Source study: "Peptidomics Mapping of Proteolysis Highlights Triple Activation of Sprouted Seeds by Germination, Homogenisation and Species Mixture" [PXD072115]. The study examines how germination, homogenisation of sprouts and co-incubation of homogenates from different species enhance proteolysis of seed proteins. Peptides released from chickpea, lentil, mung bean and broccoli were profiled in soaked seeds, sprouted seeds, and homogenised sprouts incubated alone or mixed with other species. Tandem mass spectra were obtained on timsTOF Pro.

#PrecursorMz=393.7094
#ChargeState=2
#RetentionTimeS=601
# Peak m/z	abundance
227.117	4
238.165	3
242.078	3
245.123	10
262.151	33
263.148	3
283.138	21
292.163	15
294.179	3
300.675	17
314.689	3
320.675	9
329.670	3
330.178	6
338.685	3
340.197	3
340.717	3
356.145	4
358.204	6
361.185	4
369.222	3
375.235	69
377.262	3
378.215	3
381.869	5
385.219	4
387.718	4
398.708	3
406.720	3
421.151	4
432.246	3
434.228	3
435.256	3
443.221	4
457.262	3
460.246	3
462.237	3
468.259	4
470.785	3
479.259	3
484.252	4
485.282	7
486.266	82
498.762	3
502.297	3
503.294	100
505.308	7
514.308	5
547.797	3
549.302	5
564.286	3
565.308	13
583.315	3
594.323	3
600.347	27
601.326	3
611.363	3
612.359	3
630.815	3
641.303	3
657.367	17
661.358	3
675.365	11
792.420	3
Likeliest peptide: EGPQISR [0.99]
Mods: none
Chemical formula: C32H55N11O12
Calculated mass: 785.4032 Da
Cleavages seen: 5 of 6
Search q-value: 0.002
Observed mass: 785.404 Da
Termini: one end was not made by the enzyme
Annotation: 245.12 = y2-NH3 | 262.15 = y2 | 283.14 = int GPQ | 292.16 = y5-NH3++ | 300.68 = y5++ | 320.68 = y6-NH3++ | 358.20 = y3-NH3 | 375.24 = y3 | 485.28 = y4-H2O | 486.27 = y4-NH3 | 503.29 = y4 | 583.32 = y5-NH3 | 600.35 = y5 | 657.37 = y6